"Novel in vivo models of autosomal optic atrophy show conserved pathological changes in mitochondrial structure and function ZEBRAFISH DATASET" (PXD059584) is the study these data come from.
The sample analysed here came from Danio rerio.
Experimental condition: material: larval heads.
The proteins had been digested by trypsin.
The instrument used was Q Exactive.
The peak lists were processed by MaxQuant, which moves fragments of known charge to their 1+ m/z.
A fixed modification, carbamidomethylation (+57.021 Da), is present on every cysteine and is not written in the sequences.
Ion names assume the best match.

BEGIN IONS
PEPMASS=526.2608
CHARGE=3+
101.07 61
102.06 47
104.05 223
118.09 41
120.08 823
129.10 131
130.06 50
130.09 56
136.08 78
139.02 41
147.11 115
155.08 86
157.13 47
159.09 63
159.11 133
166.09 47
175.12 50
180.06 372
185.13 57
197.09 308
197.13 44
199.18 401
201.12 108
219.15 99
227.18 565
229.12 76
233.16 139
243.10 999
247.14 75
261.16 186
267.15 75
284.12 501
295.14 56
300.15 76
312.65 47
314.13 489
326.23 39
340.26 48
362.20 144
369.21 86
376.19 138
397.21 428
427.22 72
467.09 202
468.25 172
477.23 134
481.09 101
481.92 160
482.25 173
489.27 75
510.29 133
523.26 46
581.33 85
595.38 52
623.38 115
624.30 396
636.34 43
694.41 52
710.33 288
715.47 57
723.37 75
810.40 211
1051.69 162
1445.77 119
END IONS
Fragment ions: y(1) = 147.11, y(3) = 362.20, y(4) = 477.23, y(5) = 624.30, y(5)²⁺ = 312.65, y(6) = 723.37, y(7) = 810.40, b(2) = 261.16, b(4) = 489.27, b(5) = 636.34, y(1)-H2O = 129.10, y(1)-NH3 = 130.09, a(2) = 233.16, internal FVE = 376.19, internal FVEF = 523.26, imm(Q) = 101.07, imm(E) = 102.06, imm(M) = 104.05, imm(F) = 120.08
Best match: IFVEFMSVFDSQK
P(correct): 99%
Molecular formula: C74H109N15O21S; Monoisotopic mass: 1575.7643 Da; Bond coverage: 9 of 12; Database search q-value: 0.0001; Species: Danio rerio; Neutral mass: 1575.761 Da; Residues the ladder does not order: I1-F2, V3-E4, S11-Q12